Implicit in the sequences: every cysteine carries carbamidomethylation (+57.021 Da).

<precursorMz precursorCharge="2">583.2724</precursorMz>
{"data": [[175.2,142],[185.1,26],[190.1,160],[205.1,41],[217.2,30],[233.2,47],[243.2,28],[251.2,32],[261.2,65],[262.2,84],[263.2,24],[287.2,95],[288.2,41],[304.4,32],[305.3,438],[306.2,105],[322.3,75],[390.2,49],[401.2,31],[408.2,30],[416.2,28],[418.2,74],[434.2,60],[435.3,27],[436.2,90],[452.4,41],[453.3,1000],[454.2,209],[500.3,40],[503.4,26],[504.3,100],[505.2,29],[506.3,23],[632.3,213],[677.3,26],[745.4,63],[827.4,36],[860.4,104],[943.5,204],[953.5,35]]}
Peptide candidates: {"M(ox)GTDLPWAMK": "probable"}
PTMs: oxidation on M1
Chemical formula: C51H80N12O15S2
Calculated mass: 1164.5308 Da
Explained intensity: 17%
Bonds covered: 4 of 9
Protein: 2-nitropropane dioxygenase (B9G79_08345, A0A1Z3N7X3)
Location: 247-256
Protein's organism: Bdellovibrio bacteriovorus
Annotation: 632.3 [y5]; 745.4 [y6]; 860.4 [y7]; 205.1 [b2]; 261.2 [y2-NH3]; 943.5 [y8-H2O]

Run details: Digestion: trypsin. Fragmented using CID. Low-resolution MS/MS; allow 0.5 m/z on fragment masses.